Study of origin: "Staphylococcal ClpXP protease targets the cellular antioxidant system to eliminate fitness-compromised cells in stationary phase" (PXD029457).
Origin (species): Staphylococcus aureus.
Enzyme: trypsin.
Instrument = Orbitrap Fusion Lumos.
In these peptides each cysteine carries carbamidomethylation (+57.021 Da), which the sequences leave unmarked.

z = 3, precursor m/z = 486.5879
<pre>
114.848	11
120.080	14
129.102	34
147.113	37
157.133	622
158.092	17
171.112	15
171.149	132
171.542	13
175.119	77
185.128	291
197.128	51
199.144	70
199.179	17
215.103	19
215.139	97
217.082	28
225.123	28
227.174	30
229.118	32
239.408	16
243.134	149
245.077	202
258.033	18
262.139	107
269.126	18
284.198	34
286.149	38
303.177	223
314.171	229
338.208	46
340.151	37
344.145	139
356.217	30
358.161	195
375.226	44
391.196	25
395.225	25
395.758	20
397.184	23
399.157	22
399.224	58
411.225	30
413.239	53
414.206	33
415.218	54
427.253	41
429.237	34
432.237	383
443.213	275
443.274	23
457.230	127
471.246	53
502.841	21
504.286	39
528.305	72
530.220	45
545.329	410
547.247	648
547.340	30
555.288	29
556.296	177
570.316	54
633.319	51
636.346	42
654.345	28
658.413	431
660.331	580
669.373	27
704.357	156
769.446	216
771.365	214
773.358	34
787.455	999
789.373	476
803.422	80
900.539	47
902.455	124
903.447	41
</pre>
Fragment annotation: 175.119 y1 +R, 303.177 y2 +Q, 547.247 y4 +DE, 660.331 y5 +L, 789.373 y6 +E, 902.455 y7 +L, 199.144 b2 +VV, 314.171 b3 +D, 443.213 b4 +E, 556.296 b5 +I, 158.092 y1-NH3, 286.149 y2-NH3, 414.206 y3-H2O, 530.220 y4-NH3, 771.365 y6-H2O, 171.149 a2, 415.218 a4, 528.305 a5, 338.208 int EIL-H2O, 340.151 int DEI-H2O, 344.145 int VDE, 356.217 int EIL, 358.161 int DEI, 457.230 int VDEI, 471.246 int DEIL
Top hit: VVDEILELDEQR
Estimated probability: 0.99
Alternatives: none
Mods: none; Calculated mass: 1456.7409 Da; Precursor mass error: +0.6 ppm; Explained intensity: 43%; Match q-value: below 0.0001; Protein match: Serine--tRNA ligase (serS, P61083); Protein positions: 27-38; Taxon: Staphylococcus aureus; Observed mass: 1456.742 Da
Probably co-isolated: ALEILGLDK/2 at m/z 486.29, with 147.113 y1, 185.128 b2, 262.139 y2, 375.226 y3, 427.253 b4, 545.329 y5, 658.413 y6, 787.455 y7, 900.539 y8